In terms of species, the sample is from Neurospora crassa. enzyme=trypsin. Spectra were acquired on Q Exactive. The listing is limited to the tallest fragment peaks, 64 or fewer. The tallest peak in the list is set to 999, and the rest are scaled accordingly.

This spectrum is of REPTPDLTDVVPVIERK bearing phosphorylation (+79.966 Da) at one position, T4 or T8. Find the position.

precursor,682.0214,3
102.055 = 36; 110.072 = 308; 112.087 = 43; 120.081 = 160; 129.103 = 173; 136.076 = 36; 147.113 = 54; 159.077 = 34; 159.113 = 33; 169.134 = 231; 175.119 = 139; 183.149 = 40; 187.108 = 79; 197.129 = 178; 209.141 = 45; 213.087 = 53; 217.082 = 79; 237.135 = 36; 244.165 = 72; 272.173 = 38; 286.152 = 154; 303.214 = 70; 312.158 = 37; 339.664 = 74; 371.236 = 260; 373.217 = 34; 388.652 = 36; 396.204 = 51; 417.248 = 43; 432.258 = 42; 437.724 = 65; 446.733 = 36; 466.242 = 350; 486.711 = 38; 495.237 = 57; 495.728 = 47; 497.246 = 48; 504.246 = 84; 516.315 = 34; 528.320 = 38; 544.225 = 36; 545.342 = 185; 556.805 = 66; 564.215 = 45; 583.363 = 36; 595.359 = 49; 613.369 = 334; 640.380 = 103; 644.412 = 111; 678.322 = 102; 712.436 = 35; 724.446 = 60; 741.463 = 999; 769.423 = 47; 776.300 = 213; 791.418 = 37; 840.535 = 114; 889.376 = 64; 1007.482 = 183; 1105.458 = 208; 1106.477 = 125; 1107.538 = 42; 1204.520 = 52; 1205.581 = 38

So it is T4: REPT(ph)PDLTDVVPVIERK. The modification must be on T4, not on T8, to fit b4 at 564.215, b6 at 776.300 and b7 at 889.376.

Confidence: very strong, 99%
Assignments: 741.46 -> y6, 466.24 -> b4-H3PO4, 371.24 -> y6 2+, 169.13 -> int(VP-CO), 776.30 -> b6, 1105.46 -> b9, 545.34 -> y4, 1007.48 -> b9-H3PO4, 197.13 -> int(VP), 129.10 -> y1-H2O, 286.15 -> b2, 840.54 -> y7, 644.41 -> y5, 678.32 -> b6-H3PO4, 504.25 -> b9-H3PO4 2+, 217.08 -> int(TD), 339.66 -> b6-H3PO4 2+, 303.21 -> y2, 889.38 -> b7, 724.45 -> y6-NH3, 147.11 -> y1, 213.09 -> int(PD), 1204.52 -> b10, 396.20 -> b7-H3PO4 2+, 595.36 -> int(PVIER), 564.22 -> b4, 112.09 -> imm R-NH3, 432.26 -> y3, 528.32 -> y4-NH3, 486.71 -> b8-H2O 2+, 102.06 -> imm E, 544.23 -> b9-H2O 2+, 388.65 -> b6 2+, 446.73 -> b8-H3PO4 2+